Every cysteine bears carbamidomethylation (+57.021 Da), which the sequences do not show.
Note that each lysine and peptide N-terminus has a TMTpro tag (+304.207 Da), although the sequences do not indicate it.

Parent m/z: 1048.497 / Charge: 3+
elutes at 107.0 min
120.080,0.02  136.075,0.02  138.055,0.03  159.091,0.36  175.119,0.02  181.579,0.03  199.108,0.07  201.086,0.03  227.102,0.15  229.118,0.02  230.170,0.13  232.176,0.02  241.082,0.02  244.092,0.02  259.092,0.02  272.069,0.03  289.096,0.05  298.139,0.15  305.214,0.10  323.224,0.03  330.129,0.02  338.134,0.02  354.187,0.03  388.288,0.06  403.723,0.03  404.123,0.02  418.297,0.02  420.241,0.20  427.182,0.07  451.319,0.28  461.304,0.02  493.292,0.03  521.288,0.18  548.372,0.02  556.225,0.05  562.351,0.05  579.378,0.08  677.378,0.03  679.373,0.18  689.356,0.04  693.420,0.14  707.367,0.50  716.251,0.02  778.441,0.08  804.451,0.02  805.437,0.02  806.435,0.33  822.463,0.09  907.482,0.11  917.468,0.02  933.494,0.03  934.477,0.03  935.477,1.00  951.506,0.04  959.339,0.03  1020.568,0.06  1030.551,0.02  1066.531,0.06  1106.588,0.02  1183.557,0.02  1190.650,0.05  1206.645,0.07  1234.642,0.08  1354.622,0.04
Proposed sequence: DTWVELWPEAEECQDEENQK (0.99)
Molecular formula: C124[13C]14H205N29[15N]4O48S; Calculated monoisotopic mass: 3142.4687 Da; Cleavages seen: 13 of 19; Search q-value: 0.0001; Species: Bos taurus; Observed mass: 3142.469 Da; Order not shown by the fragments: L6-W7, P8-E12, C13-Q14
Identified fragments:
ion	m/z
y1+	451.319
y2+	579.378
y3+	693.420
y4+	822.463
y5+	951.506
y6+	1066.531
y8+	1354.622
b1+	420.241
b2+	521.288
b3+	707.367
b4+	806.435
b5+	935.477
b7+	1234.642
y2-NH3+	562.351
y4-H2O+	804.451
y4-NH3+	805.437
y5-H2O+	933.494
y5-NH3+	934.477
b3-H2O+	689.356
b5-H2O+	917.468
b6-H2O+	1030.551
a2+	493.292
a3+	679.373
a4+	778.441
a5+	907.482
a7+	1206.645
internal PE-CO	199.108
internal EA	201.086
internal PE	227.102
internal VE	229.118
internal EE-H2O	241.082
internal QD	244.092
internal EE	259.092
internal CQ	289.096
internal PEA	298.139
internal EAE	330.129
internal CQD	404.123
internal PEAE	427.182
internal PEAEE	556.225
internal PEAEEC	716.251
imm. W	159.091
tag ion	305.214

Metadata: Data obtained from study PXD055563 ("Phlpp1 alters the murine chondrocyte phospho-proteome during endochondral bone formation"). The sample under study is from Mus musculus. The sample: material: chondrocytes; extract: total protein (unenriched); fraction: 04. Digestion protease: trypsin. The mass spectrometer was Orbitrap Fusion Lumos.